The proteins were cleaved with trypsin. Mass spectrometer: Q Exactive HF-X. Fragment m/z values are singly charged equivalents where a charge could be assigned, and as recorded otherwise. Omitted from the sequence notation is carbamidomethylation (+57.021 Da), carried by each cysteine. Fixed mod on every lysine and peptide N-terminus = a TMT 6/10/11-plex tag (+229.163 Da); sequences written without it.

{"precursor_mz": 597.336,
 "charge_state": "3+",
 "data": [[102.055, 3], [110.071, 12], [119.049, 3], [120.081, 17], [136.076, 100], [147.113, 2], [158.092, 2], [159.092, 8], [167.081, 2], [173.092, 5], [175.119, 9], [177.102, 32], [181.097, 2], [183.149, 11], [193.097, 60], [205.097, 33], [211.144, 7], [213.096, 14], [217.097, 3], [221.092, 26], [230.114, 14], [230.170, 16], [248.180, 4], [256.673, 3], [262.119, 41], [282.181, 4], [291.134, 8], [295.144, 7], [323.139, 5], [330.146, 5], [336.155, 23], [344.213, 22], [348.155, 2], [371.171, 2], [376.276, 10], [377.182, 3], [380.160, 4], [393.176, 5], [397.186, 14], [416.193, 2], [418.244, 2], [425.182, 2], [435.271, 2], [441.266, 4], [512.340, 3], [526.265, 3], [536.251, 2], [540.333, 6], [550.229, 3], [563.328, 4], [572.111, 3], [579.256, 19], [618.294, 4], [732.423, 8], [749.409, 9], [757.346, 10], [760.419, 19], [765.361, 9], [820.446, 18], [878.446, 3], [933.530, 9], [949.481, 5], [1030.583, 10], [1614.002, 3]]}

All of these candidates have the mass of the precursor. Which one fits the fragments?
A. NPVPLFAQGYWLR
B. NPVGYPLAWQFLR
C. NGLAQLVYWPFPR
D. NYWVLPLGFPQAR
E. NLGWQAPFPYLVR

Chosen: B (NPVGYPLAWQFLR).

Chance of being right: 99%
Ions assigned: immonium F at 120.081, immonium Y at 136.076, y1-17 at 158.092, immonium W at 159.092, y1 at 175.119, intact tag at 230.170, internal PLA at 282.181, b1 at 344.213, y3-17 at 418.244, y3 at 435.271, b2 at 441.266, a3 at 512.340, b3 at 540.333, y4 at 563.328, a5 at 732.423, y5 at 749.409, b5 at 760.419, y6 at 820.446, y7 at 933.530, y8 at 1030.583